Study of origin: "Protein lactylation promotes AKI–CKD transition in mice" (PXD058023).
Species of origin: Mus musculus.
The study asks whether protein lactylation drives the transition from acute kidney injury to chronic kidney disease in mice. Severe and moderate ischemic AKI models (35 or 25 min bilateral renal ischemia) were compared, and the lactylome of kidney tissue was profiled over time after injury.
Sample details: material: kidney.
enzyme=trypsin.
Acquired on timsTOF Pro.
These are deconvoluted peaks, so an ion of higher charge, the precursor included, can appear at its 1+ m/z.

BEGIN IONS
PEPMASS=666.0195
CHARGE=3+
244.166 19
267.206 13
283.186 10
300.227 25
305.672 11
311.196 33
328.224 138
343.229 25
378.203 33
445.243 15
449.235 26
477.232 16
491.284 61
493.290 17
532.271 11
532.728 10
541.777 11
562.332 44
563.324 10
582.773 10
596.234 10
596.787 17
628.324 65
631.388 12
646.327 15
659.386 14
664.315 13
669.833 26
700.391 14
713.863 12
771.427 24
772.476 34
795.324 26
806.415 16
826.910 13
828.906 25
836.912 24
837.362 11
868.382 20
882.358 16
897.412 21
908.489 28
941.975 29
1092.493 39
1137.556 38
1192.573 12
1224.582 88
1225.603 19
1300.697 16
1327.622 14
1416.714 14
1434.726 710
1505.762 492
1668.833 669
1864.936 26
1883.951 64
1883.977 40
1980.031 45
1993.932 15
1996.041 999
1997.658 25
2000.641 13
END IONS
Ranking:
1. IK[+86.0368]YAPISGGDHAEIDVPK (prob. 90%)
Elemental formula: C90H142N22O29; Monoisotopic mass: 1995.0313 Da; Precursor mass error: +2.7 ppm; Matched intensity: 83%; Backbone bonds with an ion: 12 of 17; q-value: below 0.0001; Source protein: Tenascin (Tnc, Q80YX1); Taxon: Mus musculus; Stretches of unproven order: G8-D10, E13-D15, P17-K18
Fragment assignments: 244.166 -> y2; 300.227 -> a2; 311.196 -> b2-NH3; 328.224 -> b2; 343.229 -> y3; 378.203 -> int. K[+86.0368]Y; 445.243 -> int. YAPI; 491.284 -> b3; 562.332 -> b4; 628.324 -> y17+++; 659.386 -> b5; 700.391 -> y6; 771.427 -> y7; 908.489 -> y8; 941.975 -> y17++; 1137.556 -> y11; 1224.582 -> y12; 1225.603 -> b11; 1416.714 -> y14-H2O; 1434.726 -> y14; 1505.762 -> y15; 1668.833 -> y16; 1864.936 -> y17-H2O; 1996.041 -> prec